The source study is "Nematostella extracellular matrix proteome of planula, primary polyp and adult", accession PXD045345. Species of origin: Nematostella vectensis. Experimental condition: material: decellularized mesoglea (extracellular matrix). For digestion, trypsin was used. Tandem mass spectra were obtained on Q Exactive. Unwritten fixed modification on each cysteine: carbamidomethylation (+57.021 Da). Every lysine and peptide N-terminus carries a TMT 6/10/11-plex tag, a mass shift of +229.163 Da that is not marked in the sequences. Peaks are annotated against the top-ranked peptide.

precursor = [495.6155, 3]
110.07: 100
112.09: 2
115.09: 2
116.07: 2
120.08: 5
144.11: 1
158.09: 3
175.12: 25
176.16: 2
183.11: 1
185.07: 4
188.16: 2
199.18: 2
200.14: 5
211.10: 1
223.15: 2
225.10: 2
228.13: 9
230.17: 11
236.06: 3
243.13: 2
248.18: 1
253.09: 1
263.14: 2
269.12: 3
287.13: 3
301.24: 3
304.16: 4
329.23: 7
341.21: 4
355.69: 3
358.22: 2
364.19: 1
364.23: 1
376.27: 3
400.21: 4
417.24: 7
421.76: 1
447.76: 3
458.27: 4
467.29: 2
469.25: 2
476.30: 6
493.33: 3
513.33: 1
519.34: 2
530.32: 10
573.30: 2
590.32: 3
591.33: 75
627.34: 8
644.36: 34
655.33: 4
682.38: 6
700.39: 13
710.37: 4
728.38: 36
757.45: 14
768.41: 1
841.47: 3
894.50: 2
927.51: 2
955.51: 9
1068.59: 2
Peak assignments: 175.12 (y1) | 304.16 (y2) | 417.24 (y3) | 530.32 (y4) | 644.36 (y5) | 757.45 (y6) | 894.50 (y7) | 447.76 (y7++) | 329.23 (b1) | 476.30 (b2) | 591.33 (b3) | 728.38 (b4) | 841.47 (b5) | 955.51 (b6) | 1068.59 (b7) | 158.09 (y1-NH3) | 287.13 (y2-NH3) | 400.21 (y3-NH3) | 627.34 (y5-NH3) | 710.37 (b4-H2O) | 355.69 (b4-H2O++) | 469.25 (b6-H2O++) | 301.24 (a1) | 700.39 (a4) | 927.51 (a6) | 200.14 (int. LN-CO) | 225.10 (int. DH-CO) | 228.13 (int. LN) | 243.13 (int. LE) | 253.09 (int. DH) | 341.21 (int. LNL) | 110.07 (imm H) | 112.09 (imm R-NH3) | 120.08 (imm F) | 230.17 (intact tag)
Peptide call: VFDHLNLLER
Conf.: very high, 99%
Could also be: none found
Chemical formula: C65[13C]4H110N17[15N]O18
Mass error: -6.9 ppm
Intensity explained: 87%
Bonds covered: 9 of 9
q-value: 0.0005
From protein: FERM domain-containing protein (NEMVEDRAFT_v1g134878, A7SW61)